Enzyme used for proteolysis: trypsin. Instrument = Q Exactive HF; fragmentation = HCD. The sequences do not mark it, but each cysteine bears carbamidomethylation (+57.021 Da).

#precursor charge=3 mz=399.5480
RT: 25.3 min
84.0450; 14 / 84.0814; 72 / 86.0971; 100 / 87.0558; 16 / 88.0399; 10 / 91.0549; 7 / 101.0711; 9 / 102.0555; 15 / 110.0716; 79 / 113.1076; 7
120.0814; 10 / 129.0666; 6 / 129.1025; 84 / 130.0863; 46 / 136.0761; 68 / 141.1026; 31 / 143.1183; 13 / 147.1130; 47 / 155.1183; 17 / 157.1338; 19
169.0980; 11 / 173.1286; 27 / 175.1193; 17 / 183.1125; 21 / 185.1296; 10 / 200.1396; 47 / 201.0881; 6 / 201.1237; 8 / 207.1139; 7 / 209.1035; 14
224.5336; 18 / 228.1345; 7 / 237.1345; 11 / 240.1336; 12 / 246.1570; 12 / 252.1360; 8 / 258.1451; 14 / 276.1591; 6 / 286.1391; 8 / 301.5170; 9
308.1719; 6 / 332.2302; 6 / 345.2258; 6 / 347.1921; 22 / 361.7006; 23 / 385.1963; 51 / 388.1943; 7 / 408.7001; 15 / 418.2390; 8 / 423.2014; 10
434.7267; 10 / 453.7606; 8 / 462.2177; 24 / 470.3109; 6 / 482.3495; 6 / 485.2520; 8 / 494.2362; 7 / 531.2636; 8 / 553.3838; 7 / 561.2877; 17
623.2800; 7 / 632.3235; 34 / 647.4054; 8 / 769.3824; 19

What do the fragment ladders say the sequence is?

A neutral mass of 1195.622 Da follows from the precursor at m/z 399.5480 with charge 3+.

Beginning at water plus a proton (19.018), read the y ions from the C-terminus:
y1 147.1130: +128.0952 = K
y2 276.1591: +129.0461 = E
y3 347.1921: +71.0330 = A
y4 462.2177: +115.0256 = D
y5 561.2877: +99.0700 = V
y6 632.3235: +71.0358 = A
y7 769.3824: +137.0589 = H
Mass difference, last y ion to MH+: 427.25 = an unread stretch

What the steps support is <427.25>HAVDAEK; they leave the rest open.

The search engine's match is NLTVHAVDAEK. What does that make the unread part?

427.25 = NLTV (calculated 427.243)
Peptide mass: 1195.620 Da (calculated).

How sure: 0.99
Explained peaks: {"E-H2O immonium": 84.0450, "K-NH3 immonium": 84.0814, "L/I immonium": 86.0971, "a1": 87.0558, "D immonium": 88.0399, "E immonium": 102.0555, "H immonium": 110.0716, "y1-H2O": 129.1025, "y1-NH3": 130.0863, "y1": 147.1130, "int. TV-CO": 173.1286, "int. TV-H2O": 183.1125, "a2": 200.1396, "int. AE": 201.0881, "int. TV": 201.1237, "int. HA": 209.1035, "b2": 228.1345, "int. VH": 237.1345, "y2-H2O": 258.1451, "y2": 276.1591, "int. AVD": 286.1391, "int. VHA": 308.1719, "y3": 347.1921, "y7++": 385.1963, "int. HAVD": 423.2014, "y8++": 434.7267, "y4": 462.2177, "y9++": 485.2520, "y5": 561.2877, "y6": 632.3235, "y7": 769.3824}